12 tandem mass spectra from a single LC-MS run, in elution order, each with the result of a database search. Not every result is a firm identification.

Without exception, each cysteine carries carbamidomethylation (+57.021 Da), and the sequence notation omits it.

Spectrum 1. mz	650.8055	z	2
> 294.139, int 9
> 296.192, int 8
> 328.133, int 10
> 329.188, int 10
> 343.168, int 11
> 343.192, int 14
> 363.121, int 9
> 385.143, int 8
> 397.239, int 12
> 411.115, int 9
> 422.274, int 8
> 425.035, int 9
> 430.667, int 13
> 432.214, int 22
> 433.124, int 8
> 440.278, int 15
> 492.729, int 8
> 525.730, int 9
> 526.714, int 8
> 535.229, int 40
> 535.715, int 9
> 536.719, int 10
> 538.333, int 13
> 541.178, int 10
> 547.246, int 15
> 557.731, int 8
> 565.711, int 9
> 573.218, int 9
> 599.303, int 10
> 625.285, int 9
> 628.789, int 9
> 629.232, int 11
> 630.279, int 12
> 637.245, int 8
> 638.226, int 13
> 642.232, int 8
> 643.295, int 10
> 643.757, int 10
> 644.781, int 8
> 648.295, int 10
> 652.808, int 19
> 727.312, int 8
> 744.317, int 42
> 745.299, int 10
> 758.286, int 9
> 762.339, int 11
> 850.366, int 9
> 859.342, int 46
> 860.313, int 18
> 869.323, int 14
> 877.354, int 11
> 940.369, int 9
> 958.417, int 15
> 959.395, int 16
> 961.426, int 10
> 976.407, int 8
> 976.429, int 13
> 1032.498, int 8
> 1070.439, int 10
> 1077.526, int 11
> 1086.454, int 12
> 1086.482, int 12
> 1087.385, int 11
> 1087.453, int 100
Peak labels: no assignments
Possible peptides: unassigned

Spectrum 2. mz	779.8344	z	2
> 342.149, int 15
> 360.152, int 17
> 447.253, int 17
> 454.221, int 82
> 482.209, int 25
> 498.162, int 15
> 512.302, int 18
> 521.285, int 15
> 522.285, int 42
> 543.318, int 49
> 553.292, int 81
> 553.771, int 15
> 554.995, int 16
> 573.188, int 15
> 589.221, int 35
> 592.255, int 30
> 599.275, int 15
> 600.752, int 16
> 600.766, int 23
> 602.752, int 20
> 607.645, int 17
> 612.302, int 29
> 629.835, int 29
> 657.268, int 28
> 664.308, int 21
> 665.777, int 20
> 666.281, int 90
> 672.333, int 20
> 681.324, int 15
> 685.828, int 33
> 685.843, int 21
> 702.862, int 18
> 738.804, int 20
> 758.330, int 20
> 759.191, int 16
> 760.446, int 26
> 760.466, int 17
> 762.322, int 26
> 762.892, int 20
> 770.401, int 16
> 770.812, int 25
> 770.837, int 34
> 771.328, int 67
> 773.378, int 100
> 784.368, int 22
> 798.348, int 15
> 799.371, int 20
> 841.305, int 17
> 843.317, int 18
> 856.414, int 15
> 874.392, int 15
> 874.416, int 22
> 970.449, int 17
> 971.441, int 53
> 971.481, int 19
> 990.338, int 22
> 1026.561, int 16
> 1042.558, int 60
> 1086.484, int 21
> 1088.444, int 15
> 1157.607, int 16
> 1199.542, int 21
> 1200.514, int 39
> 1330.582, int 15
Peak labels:
- y7+, 773.378
- y4+, 454.221
- y5+, 553.292
- parent-NH3++, 771.328
- b5+, 589.221
- parent-H2O++, 770.837
- y12-NH3++, 657.268
- y11+, 1199.542
- y12++, 665.777
- b8+, 843.317
- y9+, 970.449
- b3+, 360.152
- b3-H2O+, 342.149
- y8+, 856.414
- b10-NH3+, 1088.444
- y12+, 1330.582
Possible peptides:
* EVMNDNT(-18.01)GYVSGYK | fair

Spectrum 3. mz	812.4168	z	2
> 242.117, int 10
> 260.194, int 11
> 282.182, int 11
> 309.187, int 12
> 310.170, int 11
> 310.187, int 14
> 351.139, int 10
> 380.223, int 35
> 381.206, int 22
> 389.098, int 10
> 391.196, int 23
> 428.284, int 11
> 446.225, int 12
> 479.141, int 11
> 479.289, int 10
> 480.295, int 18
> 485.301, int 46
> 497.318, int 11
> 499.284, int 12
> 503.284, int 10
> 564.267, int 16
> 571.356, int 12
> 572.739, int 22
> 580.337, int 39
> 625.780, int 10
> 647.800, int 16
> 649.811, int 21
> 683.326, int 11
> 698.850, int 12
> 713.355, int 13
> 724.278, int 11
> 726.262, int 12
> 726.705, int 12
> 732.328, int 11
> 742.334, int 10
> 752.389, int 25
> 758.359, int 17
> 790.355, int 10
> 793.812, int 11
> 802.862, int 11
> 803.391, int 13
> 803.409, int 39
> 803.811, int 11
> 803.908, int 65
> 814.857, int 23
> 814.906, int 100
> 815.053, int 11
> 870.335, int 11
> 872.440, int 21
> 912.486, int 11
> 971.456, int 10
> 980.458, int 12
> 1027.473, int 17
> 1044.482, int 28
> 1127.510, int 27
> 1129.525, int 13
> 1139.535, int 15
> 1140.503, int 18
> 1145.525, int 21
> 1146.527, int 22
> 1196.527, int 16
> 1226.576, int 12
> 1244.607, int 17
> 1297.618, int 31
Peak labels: no assignments
Possible peptides: none found

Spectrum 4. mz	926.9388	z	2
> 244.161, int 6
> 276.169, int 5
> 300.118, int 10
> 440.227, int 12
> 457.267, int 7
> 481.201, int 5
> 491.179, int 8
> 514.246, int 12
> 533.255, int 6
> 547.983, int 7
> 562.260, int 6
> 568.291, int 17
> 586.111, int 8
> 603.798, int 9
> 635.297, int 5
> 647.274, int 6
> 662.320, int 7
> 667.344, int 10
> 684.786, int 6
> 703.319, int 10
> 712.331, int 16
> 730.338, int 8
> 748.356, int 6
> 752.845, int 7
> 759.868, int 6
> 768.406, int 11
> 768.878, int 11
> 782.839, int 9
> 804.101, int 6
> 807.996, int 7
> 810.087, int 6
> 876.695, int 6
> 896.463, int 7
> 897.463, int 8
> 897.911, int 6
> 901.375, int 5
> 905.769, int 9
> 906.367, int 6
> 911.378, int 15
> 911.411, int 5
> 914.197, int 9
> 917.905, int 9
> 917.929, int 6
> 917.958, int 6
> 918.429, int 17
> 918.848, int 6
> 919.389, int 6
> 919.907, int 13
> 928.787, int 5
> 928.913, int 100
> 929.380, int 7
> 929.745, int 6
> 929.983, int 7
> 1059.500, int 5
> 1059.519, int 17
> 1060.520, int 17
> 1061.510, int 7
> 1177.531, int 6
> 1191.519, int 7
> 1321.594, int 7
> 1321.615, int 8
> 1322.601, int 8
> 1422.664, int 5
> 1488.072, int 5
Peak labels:
- parent-NH3++, 918.429
- y8+ M+1, 1060.520
- y4+, 568.291
- y8+, 1059.519
- b5-H2O+, 514.246
- y6+, 768.406
- b3-H2O+, 300.118
- y11-NH3++, 703.319
- y9++, 603.798
- y10+, 1321.615
- y7+, 896.463
- parent-H2O++, 917.929
- y12-NH3++, 759.868
- y11+, 1422.664
Possible peptides:
* STELTN(+0.98)FYQTVQQHR | good
Formula: C80H121N23O28; Error: -6.5 ppm; Stretches of unproven order: S1-L4, T10-V11, Q12-R15

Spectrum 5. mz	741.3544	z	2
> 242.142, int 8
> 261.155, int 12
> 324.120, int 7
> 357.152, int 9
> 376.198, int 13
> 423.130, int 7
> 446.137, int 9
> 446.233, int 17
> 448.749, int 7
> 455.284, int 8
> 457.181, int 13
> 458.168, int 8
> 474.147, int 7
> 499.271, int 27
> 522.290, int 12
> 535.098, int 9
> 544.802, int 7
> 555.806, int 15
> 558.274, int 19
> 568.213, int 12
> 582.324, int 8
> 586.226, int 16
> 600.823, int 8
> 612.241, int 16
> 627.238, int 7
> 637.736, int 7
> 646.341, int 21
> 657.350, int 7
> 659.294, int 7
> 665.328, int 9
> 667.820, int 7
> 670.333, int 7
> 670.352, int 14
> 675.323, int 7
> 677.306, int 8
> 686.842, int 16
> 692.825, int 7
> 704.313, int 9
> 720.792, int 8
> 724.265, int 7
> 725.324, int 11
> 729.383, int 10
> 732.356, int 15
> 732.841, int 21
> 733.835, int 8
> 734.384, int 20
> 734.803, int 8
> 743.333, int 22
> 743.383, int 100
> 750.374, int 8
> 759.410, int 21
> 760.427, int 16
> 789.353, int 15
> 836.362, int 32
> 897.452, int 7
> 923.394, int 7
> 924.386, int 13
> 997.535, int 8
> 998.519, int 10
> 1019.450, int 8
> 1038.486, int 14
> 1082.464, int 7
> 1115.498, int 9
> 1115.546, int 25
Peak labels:
- b7+, 836.362
- y9++, 499.271
- parent-NH3++, 732.841
- y6+, 646.341
- y4+, 446.233
- b5+, 586.226
- y10++, 555.806
- parent-H2O++, 732.356
- y2+, 261.155
- b5-H2O+, 568.213
- y9+, 997.535
- b9-NH3+, 1019.450
- b8+, 923.394
- y8++, 448.749
- b12-H2O++, 659.294
Possible peptides:
* CN(-17.03)NLTHLSLANNK | speculative
* CNN(-17.03)LTHLSLANNK | speculative
The site of the modification is ambiguous.

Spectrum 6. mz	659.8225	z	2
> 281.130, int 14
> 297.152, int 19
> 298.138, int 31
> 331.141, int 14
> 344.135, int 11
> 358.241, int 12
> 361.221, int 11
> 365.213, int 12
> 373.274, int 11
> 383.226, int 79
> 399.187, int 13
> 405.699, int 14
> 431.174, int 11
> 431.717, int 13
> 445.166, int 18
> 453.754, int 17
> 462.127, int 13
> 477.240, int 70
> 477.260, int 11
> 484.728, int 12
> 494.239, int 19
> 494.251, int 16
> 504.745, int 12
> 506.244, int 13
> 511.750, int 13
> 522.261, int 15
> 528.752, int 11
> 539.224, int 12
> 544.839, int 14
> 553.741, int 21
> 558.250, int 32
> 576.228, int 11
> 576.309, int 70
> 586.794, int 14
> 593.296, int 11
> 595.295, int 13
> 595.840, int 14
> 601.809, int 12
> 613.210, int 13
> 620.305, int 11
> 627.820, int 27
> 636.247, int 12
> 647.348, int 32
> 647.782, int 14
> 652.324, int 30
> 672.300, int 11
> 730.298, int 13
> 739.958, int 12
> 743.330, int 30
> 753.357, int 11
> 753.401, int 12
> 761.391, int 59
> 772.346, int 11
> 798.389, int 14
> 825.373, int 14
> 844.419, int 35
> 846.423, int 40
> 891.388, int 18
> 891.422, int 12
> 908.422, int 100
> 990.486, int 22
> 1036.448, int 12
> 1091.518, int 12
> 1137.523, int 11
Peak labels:
- y8+, 908.422
- y4+, 477.240
- y5+, 576.309
- y7+, 761.391
- y8-CH4SO+, 844.419
- y6+, 647.348
- b5+, 558.250
- b3+, 298.138
- b7+, 743.330
- parent-CH4SO++, 627.820
- y8-NH3+, 891.388
- GCL internal, 331.141
- b8-NH3+, 825.373
- b6+, 672.300
Possible peptides:
* IDS(-18.01)LM(+15.99)NAVGCLK | tentative
* ID(-18.01)SLM(+15.99)NAVGCLK | tentative
The site of the modification is ambiguous.

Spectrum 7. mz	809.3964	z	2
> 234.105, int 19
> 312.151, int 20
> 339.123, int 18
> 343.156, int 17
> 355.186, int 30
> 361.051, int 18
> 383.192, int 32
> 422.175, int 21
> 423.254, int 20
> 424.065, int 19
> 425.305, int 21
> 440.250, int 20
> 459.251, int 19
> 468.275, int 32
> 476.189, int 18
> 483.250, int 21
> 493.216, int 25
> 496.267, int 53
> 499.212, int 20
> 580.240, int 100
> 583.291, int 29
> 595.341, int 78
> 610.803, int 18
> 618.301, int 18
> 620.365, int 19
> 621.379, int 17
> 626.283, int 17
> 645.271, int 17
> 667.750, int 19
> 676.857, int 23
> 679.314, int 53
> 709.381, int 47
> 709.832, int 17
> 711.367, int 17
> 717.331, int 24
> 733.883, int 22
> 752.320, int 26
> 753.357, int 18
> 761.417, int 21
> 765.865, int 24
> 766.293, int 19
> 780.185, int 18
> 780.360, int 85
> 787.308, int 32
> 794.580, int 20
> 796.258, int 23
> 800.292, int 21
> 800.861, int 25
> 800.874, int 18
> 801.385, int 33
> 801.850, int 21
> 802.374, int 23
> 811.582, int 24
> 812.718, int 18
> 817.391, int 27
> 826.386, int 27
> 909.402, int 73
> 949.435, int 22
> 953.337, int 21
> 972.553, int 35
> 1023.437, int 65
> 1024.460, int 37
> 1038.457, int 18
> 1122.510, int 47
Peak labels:
- y5+, 580.240
- y7+, 780.360
- b6+, 595.341
- y8+, 909.402
- y9+, 1023.437
- b5+, 496.267
- y6+, 679.314
- b7+, 709.381
- y10+, 1122.510
- b4+, 383.192
- a5+, 468.275
- y4+, 493.216
- y13++, 717.331
- y3+, 422.175
- S(-18.01)EL internal, 312.151
- y11++, 618.301
- parent-NH3++, 800.874
- y4-NH3+, 476.189
- VNE internal, 343.156
Possible peptides:
* IAS(-18.01)ELVNETVSACSR | tentative
* IASE(-18.01)LVNETVSACSR | tentative
The site of the modification is ambiguous.

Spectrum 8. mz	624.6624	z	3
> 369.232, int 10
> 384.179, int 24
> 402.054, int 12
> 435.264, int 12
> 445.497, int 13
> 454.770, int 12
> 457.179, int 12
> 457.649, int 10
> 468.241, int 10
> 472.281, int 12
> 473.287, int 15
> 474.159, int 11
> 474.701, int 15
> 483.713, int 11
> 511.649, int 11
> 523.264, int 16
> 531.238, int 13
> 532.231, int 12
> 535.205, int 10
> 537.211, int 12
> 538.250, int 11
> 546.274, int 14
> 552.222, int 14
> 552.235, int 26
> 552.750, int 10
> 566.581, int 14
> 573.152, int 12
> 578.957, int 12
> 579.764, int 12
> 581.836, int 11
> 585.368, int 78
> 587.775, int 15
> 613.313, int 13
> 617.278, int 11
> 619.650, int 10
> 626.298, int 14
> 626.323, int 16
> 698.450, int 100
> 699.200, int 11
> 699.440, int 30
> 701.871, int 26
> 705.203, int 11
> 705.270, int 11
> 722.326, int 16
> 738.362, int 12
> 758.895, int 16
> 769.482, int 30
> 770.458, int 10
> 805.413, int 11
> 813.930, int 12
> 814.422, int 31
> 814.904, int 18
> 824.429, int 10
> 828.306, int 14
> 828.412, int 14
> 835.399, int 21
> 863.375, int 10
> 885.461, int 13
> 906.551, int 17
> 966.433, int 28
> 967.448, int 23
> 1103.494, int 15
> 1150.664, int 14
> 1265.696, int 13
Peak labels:
- y6+, 698.450
- y5+, 585.368
- y14-NH3++, 814.422
- y7+, 769.482
- b8+, 966.433
- y12++, 701.871
- b7+, 835.399
- y8+, 906.551
- b6+, 722.326
- y13++, 758.895
- b9+, 1103.494
- b10++, 587.775
- y10+, 1150.664
- y11+, 1265.696
- y4+, 472.281
- HAII internal, 435.264
- y14-H2O++, 813.930
- b8++, 483.713
Possible peptides:
* NIQNHDIMHAIISPLR | firm
Formula: C81H134N26O23S; Error: -9.7 ppm; Termini: one end was not made by the enzyme; Stretches of unproven order: N1-Q3, S13-R16

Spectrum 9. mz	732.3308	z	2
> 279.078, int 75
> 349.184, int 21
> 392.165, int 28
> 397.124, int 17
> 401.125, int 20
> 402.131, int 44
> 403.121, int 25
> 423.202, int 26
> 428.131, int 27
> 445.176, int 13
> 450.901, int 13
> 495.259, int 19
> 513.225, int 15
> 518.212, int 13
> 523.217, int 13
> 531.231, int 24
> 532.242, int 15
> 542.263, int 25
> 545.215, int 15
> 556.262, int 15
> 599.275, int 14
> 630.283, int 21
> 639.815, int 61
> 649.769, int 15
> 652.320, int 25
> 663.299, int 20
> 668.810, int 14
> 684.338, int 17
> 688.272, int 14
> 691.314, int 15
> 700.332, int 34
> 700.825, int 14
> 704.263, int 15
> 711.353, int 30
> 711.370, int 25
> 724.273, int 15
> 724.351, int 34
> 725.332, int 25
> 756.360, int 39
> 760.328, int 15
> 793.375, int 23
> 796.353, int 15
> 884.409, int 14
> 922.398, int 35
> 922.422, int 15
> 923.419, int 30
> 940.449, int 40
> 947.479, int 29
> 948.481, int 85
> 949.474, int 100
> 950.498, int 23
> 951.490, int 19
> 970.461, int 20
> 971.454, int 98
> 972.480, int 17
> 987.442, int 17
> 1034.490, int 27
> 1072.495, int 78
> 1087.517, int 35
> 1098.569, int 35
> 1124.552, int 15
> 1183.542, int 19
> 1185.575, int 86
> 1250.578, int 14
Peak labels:
- y8+, 971.454
- y10+, 1185.575
- y9+, 1072.495
- b2+, 279.078
- y6+, 756.360
- b8+, 922.398
- parent-CH4SO++, 700.332
- b3+, 392.165
- y4+, 542.263
- b11++, 630.283
- y7+, 884.409
Possible peptides:
* MM(+15.99)ITSQDVLHSW | tentative
* M(+15.99)MITSQDVLHSW | tentative
The site of the modification is ambiguous.

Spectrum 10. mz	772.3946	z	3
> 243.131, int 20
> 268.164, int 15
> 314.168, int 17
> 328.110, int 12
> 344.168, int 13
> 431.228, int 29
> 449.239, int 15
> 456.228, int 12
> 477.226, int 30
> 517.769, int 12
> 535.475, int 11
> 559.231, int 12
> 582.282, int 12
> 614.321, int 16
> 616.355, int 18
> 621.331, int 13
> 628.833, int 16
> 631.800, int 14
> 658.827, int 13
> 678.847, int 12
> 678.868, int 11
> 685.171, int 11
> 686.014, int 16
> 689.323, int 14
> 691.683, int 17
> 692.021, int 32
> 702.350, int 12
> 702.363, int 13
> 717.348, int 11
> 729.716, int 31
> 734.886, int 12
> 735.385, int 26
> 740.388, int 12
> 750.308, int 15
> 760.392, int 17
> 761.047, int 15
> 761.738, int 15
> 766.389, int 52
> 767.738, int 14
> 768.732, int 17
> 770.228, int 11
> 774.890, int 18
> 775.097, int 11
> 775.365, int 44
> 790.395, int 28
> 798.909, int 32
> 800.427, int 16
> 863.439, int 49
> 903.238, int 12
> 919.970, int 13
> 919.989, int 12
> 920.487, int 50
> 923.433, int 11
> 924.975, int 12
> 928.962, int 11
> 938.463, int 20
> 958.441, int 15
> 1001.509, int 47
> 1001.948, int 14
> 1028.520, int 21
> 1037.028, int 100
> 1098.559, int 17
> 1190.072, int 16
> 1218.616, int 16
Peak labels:
- y17++, 1037.028
- parent-H2O+++, 766.389
- y14++, 863.439
- y16++, 1001.509
- y17+++ M+1, 692.021
- y13++, 798.909
- b4+, 477.226
- y13-NH3++, 790.395
- y17-NH3++, 1028.520
- b2+, 243.131
- b3+, 314.168
- y17+++, 691.683
- y10+, 1218.616
- y15++, 919.989
- y12++, 734.886
Possible peptides:
* ELAYLEQLHGQHEAWLLHK | tentative
* ELAYLEQLHGQHEAWLIHK | speculative
The sequence fits with Ile and with Leu.

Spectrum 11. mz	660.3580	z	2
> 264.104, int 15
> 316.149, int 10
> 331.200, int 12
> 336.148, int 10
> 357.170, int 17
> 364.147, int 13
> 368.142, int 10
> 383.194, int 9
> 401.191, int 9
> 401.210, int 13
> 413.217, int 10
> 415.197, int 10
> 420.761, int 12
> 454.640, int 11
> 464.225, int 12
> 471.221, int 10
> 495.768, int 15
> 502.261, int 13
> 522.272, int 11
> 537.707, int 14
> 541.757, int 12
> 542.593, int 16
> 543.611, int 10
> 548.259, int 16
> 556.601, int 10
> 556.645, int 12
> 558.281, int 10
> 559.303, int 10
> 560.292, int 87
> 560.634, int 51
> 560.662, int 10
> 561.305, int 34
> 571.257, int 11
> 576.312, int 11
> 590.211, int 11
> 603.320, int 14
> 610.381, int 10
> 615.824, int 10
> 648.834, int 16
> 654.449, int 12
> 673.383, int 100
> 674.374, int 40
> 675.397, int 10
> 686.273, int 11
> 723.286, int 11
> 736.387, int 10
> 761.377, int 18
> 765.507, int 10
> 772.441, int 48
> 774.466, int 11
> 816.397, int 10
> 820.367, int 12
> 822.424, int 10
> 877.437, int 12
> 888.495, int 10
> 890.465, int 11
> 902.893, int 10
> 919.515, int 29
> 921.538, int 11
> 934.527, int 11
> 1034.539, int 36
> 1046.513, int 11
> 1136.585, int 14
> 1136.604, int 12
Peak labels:
- y6+, 673.383
- y5+, 560.292
- y7+, 772.441
- y9+, 1034.539
- y8+, 919.515
- b5+, 548.259
- TDF internal, 364.147
- y11-H2O++, 615.824
- y10-H2O++, 559.303
- b4-H2O+, 383.194
- b4+, 401.191
Possible peptides:
* ALTDFVIENLGK | good
Formula: C60H98N14O19; Error: -8.9 ppm; Termini: one end was not made by the enzyme; Stretches of unproven order: A1-T3, E8-K12

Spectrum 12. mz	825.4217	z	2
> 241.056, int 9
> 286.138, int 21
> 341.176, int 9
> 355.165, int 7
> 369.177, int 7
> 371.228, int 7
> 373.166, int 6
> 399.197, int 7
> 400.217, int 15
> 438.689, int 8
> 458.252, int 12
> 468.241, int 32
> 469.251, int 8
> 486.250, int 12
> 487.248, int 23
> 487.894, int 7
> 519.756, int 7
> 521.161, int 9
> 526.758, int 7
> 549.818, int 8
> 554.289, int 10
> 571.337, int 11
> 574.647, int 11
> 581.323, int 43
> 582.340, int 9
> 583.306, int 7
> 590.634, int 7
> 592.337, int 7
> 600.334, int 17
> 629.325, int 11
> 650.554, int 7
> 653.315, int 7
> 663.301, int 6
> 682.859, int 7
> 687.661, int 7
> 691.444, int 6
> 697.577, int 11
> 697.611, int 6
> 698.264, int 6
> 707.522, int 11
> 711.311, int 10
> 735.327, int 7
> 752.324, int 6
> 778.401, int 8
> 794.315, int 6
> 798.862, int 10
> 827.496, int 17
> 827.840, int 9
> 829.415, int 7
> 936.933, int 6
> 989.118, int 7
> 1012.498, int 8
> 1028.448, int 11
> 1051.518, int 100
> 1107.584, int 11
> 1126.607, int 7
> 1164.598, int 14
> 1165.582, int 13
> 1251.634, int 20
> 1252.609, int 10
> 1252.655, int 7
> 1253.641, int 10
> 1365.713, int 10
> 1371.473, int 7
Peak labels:
- y9+, 1051.518
- b6-H2O+, 581.323
- b5-H2O+, 468.241
- b3+, 286.138
- y11+, 1251.634
- y10+, 1164.598
- b5+, 486.250
- AVIS internal, 371.228
- y12++, 682.859
Possible peptides:
* N(+0.98)AVISLPSMYEGLVR | good
Formula: C73H120N18O23S; Error: -12.5 ppm; Stretches of unproven order: N1-V3, P7-R15

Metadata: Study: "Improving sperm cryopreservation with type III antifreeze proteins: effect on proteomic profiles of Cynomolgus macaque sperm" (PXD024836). Digestion enzyme: trypsin. MS instrument: timsTOF Pro.